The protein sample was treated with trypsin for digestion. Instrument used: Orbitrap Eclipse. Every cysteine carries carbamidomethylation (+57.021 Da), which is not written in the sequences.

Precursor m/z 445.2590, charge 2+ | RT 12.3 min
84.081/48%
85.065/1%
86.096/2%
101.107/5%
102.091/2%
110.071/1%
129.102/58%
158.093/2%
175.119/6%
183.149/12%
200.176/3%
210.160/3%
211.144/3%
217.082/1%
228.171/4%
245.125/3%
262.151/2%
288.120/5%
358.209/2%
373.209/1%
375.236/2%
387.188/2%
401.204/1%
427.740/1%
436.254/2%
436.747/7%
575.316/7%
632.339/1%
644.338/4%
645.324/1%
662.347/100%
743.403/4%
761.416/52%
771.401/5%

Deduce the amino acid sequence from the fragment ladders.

From precursor m/z 445.2590 and charge 2+, the neutral mass comes to 888.503 Da.

y series (read from the C-terminus; start 19.018, water plus a proton):
y1 175.119: +156.101 = R
y2 262.151: +87.032 = S
y3 375.236: +113.085 = L/I
y5 575.316: +200.080 = possibly A + E
y6 662.347: +87.031 = S
y7 761.416: +99.069 = V
From the final y ion to the full peptide (MH+): 128.09 = K

These singly charged ions give only part of the sequence: KVS<gap 200.080>LSR. Leu and Ile weigh the same, so both are written L.

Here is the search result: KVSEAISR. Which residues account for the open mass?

200.080 Da is EA, whose residues add up to 200.080.
Total: 888.503 Da calculated, 888.503 Da from the precursor.

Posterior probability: 0.99
Peak labels: 662.347 y6 | 761.416 y7 | 84.081 immonium K-NH3 | 575.316 y5 | 436.747 precursor-NH3++ | 175.119 y1 | 288.120 internal-SEA | 101.107 a1 | 228.171 b2 | 644.338 y6-H2O | 743.403 y7-H2O | 210.160 b2-H2O | 245.125 y2-NH3 | 200.176 a2 | 211.144 b2-NH3 | 262.151 y2 | 375.236 y3 | 86.096 immonium L/I | 436.254 precursor-H2O++ | 387.188 internal-VSEA | 158.093 y1-NH3 | 401.204 internal-SEAI | 645.324 y6-NH3 | 217.082 internal-SE